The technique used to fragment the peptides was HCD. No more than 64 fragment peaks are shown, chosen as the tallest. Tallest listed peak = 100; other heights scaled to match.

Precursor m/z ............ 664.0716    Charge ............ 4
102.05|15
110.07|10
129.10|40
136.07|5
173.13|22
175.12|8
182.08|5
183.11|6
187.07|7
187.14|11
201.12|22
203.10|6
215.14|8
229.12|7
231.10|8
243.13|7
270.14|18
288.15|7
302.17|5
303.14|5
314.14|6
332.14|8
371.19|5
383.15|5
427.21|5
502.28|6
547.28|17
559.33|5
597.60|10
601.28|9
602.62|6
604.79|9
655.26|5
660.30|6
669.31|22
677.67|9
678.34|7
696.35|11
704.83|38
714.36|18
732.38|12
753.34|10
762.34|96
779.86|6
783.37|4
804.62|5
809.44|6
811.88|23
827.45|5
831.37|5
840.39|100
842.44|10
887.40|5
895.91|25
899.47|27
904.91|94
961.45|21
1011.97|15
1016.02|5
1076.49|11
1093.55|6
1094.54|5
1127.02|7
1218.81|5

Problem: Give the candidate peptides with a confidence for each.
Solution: LSSLTETIEGVDAEDGHGPGEQQKR
Estimated confidence: near certain
Next best: none found

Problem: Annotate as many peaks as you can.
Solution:
175.12,y1
559.33,y4
842.44,y7
899.47,y8
1093.55,y10
547.28,y10++
604.79,y11++
669.31,y12++
704.83,y13++
762.34,y14++
811.88,y15++
840.39,y16++
904.91,y17++
961.45,y18++
1011.97,y19++
1076.49,y20++
1127.02,y21++
201.12,b2
288.15,b3
502.28,b5
732.38,b7
660.30,y12-H2O++
753.34,y14-H2O++
895.91,y17-H2O++
183.11,b2-H2O
270.14,b3-H2O
714.36,b7-H2O
827.45,b8-H2O
173.13,a2
187.07,int(EG)
187.14,int(LT-CO)
203.10,int(TE-CO)
215.14,int(LT)
231.10,int(TE)
243.13,int(IE)
302.17,int(SLT)
314.14,int(TET-H2O)
332.14,int(TET)
102.05,Imm-E
110.07,Imm-H